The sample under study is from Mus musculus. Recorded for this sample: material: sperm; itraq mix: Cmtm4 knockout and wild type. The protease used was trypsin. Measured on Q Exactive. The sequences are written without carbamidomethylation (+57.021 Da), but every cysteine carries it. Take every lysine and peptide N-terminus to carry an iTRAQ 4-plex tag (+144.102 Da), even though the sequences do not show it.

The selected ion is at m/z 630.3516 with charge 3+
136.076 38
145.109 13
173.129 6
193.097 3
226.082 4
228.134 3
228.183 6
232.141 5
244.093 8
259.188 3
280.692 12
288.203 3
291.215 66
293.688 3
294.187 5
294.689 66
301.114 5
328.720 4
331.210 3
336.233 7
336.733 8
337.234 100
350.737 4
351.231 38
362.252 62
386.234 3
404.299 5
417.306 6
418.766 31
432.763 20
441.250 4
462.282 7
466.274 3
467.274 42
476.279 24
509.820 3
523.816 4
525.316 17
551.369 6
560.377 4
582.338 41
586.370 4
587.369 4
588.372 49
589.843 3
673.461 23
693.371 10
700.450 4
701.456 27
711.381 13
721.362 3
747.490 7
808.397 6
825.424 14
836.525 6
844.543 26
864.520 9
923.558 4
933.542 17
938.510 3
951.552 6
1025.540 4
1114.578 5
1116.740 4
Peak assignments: y1 +K = 291.215, y2 +A = 362.252, y3 +Y = 525.316, y4 +G = 582.338, y5 +E = 711.381, y6 +N = 825.424, y7 +L = 938.510, y8 +S = 1025.540, b1 +K = 417.306, b3 +GN = 588.372, b3 2+ = 294.689, b4 +I = 701.456, b4 2+ = 351.231, b5 +Y = 864.520, b5 2+ = 432.763, b6 +S = 951.552, b6 2+ = 476.279, b8 2+ +LN = 589.843, y5-H2O = 693.371, y6-NH3 = 808.397, b6-H2O = 933.542, b6-H2O 2+ = 467.274, b7-H2O 2+ = 523.816, a3 = 560.377, a4 = 673.461, a5 = 836.525, a6 = 923.558, int(NE-H2O) = 226.082, int(NI) = 228.134, int(NE) = 244.093, int(NEG) = 301.114, immonium Y = 136.076, intact tag = 145.109
Suggested sequence: KGNIYSLNEGYAK
Match confidence: 99%
PTMs: only the fixed ones | Formula: C77[13C]9H137N20[15N]3O24 | Mass error: -4.8 ppm | Explained intensity: 69% | Backbone bonds with an ion: 11 of 12 | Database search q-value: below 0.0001 | Residues whose order the peaks leave open: G2-N3